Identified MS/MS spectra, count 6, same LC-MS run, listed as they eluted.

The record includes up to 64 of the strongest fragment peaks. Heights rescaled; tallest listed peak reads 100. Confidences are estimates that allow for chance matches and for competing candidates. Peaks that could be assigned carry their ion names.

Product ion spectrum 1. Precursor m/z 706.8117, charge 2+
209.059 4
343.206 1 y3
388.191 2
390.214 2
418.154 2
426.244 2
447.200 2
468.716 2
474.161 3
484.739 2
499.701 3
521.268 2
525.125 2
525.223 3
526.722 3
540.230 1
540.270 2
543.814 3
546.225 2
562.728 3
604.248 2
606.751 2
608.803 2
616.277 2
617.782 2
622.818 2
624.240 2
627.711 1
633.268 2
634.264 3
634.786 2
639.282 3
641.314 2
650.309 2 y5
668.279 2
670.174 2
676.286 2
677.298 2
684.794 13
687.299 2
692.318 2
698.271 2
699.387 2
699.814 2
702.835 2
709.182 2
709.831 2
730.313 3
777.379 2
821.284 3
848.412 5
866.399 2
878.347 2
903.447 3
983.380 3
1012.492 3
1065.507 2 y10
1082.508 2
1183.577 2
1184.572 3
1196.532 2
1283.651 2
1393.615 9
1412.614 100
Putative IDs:
#1 M[Oxidation]AELSGGTC[Carbamidomethyl]FPAR	0.90
Cleavages seen: 3 of 12 | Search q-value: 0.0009

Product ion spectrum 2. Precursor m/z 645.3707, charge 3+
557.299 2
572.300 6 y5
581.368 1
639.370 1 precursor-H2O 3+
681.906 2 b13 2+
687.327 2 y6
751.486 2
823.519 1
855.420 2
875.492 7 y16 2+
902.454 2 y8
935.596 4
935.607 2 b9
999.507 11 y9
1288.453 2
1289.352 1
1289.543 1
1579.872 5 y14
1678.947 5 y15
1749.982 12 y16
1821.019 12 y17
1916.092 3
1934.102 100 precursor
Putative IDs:
#1 LAAVTRPLLPSKDPAQEK	0.90
Cleavages seen: 8 of 17 | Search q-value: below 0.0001

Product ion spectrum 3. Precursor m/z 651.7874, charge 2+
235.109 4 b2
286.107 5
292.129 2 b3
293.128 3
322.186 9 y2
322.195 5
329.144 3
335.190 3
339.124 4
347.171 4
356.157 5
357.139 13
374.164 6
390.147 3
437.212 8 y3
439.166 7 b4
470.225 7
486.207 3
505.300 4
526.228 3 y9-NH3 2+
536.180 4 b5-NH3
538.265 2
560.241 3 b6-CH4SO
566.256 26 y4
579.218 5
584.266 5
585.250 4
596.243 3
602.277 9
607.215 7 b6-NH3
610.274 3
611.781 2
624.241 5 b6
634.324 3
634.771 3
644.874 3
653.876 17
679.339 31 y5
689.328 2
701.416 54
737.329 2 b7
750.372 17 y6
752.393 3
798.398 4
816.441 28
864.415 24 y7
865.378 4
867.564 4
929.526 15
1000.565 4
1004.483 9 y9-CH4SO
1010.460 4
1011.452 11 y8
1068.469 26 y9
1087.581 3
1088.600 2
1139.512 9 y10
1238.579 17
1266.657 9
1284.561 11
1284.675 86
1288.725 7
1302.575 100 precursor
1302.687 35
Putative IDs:
#1 YAGM[Oxidation]NAIEDFR	0.90
Cleavages seen: 9 of 10 | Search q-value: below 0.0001
Looks chimeric with: QSSALDPVGITSK [z=2] - 335.190 = y3, 374.164 = b4, 505.300 = y5, 602.277 = b6, 701.416 = y7, 798.398 = b8, 816.441 = y8, 929.526 = y9, 1000.565 = y10

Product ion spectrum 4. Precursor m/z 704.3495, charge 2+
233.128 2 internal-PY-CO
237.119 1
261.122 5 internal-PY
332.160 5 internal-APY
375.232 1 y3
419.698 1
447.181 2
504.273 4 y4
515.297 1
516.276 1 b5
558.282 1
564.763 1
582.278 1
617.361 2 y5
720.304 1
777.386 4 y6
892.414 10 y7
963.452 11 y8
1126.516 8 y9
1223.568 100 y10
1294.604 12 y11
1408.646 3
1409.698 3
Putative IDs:
#1 LAPYADC[Carbamidomethyl]IETVR	0.99
Cleavages seen: 9 of 11 | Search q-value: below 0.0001

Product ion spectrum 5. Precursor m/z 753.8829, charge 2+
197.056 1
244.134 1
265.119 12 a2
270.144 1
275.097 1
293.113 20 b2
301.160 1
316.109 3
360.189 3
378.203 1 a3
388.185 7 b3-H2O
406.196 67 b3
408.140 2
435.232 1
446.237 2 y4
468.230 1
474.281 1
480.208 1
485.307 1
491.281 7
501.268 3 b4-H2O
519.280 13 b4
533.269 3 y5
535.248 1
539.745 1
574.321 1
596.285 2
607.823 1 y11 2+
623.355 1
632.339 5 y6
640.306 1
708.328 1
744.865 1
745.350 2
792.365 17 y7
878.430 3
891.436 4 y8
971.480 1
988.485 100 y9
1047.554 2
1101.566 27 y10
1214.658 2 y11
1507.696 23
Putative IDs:
#1 EYIIPVC[Carbamidomethyl]VSAEAR	0.99
Cleavages seen: 8 of 12 | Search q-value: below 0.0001

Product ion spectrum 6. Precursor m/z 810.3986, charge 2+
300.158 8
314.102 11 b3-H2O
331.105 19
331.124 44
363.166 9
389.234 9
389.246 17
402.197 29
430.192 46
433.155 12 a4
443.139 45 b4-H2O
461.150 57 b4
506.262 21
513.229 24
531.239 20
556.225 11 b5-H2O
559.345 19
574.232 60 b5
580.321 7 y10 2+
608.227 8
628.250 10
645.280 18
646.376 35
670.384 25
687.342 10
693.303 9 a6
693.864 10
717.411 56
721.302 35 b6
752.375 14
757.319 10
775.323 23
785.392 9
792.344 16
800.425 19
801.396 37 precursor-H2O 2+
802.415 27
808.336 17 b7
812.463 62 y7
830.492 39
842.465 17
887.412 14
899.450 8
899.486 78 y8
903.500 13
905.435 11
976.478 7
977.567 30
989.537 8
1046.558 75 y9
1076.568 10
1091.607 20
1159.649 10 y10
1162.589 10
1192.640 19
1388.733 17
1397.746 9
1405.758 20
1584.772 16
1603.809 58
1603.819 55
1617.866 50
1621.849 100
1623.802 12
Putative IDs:
#1 DDTEIFSPQELIGR	0.90
Cleavages seen: 4 of 13 | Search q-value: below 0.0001
Looks chimeric with: LGEIQSFTAPLGDLR [z=2] - 670.384 = y6, 842.465 = y8, 989.537 = y9, 1076.568 = y10

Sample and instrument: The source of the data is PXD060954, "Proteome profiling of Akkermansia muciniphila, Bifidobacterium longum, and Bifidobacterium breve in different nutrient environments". Sample: Akkermansia muciniphila ATCC BAA-835. Conditions of this sample: strain: ATCC BAA-835; treatment: monoculture; medium: BHI base medium; material: cell pellet; time: 24 h. Protease for the digest: trypsin. Spectra from timsTOF Pro.